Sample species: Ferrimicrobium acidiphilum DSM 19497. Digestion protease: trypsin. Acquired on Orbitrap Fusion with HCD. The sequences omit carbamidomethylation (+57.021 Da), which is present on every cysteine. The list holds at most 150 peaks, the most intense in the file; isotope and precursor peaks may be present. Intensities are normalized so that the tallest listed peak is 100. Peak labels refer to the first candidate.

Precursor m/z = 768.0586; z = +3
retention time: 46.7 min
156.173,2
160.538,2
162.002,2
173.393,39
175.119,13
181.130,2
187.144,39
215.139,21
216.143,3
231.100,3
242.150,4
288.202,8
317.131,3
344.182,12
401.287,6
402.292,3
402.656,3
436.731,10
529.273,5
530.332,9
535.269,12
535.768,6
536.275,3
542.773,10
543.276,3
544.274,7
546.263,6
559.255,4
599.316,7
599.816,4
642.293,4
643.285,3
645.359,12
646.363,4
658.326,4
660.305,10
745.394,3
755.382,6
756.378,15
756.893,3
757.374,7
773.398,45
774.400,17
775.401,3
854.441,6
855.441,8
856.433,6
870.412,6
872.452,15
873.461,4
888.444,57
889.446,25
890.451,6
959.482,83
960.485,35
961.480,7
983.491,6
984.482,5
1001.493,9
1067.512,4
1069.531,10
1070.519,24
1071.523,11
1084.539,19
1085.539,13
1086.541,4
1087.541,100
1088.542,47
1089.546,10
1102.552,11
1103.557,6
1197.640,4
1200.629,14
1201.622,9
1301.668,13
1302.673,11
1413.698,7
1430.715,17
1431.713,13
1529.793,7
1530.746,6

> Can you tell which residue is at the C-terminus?
Arginine, written R.

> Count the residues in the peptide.
Peptide length = 20 residues.

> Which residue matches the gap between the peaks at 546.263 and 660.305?
Peak-to-peak difference 114.042; matches asparagine (N), residue mass 114.043.

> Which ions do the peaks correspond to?
1087.541	y9
959.482	y8
888.444	y7
1088.542	y9 iso1
773.398	b7
187.144	a2
960.485	y8 iso1
889.446	y7 iso1
1070.519	y9-17
215.139	b2
1084.539	b10-18
1430.715	y12
774.400	b7 iso1
872.452	b8
1200.629	y10
1085.539	b10-18 iso1
1301.668	y11
1431.713	y12 iso1
175.119	y1
645.359	y5
535.269	y9-18^2
344.182	b3
1102.552	b10
1302.673	y11 iso1
1071.523	y9-17 iso1
1089.546	y9 iso2
660.305	b6
1069.531	y9-18
1001.493	b9
530.332	y4
855.441	b8-17
288.202	y2
1529.793	y13
544.274	y9^2
1413.698	y12-17
961.480	y8 iso2
755.382	b7-18
983.491	b9-18
401.287	y3
854.441	b8-18
890.451	y7 iso2
535.768	y9-18^2 iso1
546.263	b5
1103.557	b10 iso1
984.482	b9-17
646.363	y5 iso1
642.293	b6-18
1197.640	b11-18
242.150	int(IQ)
1086.541	b10-18 iso2
873.461	b8 iso1
643.285	b6-17
756.893	y13-17^2
775.401	b7 iso2
745.394	a7
317.131	int(MAN)
402.292	y3 iso1
216.143	b2 iso1
536.275	y9-18^2 iso2
231.100	int(ET)

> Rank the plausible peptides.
{"TLEMANIVETIQADQDELIR": 0.99}

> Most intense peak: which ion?
m/z 1087.541 corresponds to y9, i.e. the last 9 residues (QADQDELIR), charge 1+.

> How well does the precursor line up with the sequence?
Error in ppm: +0.8 (calculated m/z 768.0580).